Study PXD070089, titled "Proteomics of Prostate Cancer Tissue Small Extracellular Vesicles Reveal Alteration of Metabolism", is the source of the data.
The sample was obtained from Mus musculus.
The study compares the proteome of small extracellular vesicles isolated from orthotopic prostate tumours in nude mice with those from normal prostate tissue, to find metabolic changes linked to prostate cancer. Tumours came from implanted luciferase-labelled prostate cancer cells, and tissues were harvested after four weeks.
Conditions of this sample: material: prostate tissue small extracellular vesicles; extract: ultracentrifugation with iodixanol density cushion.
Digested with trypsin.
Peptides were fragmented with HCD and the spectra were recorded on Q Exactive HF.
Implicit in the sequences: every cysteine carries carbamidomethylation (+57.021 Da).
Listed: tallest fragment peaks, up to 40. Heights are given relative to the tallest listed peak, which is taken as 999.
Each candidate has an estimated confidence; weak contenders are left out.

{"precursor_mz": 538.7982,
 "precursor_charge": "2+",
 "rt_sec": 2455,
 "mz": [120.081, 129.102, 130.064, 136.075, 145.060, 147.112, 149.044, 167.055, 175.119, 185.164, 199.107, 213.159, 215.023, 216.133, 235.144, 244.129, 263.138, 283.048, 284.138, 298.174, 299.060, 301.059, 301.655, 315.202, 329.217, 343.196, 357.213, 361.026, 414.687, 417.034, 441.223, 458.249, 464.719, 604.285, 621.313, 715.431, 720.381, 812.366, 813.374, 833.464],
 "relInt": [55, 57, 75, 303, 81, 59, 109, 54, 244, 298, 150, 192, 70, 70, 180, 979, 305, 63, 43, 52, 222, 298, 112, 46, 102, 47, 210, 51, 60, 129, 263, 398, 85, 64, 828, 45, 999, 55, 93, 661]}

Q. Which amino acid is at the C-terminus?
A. Arginine, symbol R.

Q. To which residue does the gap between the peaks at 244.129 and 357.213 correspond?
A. The peaks are 113.084 apart, matching leucine or isoleucine (L/I) with residue mass 113.084.

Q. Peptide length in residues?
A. A total of 9 residues.

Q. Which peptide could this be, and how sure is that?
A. SGVIVYPWR [0.99]

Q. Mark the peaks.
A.
ion	m/z
immonium Y	136.075
b2	145.060
y1	175.119
internal VI-CO	185.164
internal VI	213.159
a3	216.133
internal VY-CO	235.144
b3	244.129
internal VY	263.138
internal PW	284.138
a4	329.217
b4	357.213
y3-NH3	441.223
y3	458.249
y4-NH3	604.285
y4	621.313
y5	720.381
y6	833.464

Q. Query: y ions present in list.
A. y1, y3, y4, y5 and y6.

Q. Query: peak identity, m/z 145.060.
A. The ion b2 gives the peak at m/z 145.060; it corresponds to the first 2 residues (SG), charge 1+.

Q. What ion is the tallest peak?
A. m/z 720.381 is assigned as y5, that is, the last 5 residues (VYPWR), charge 1+.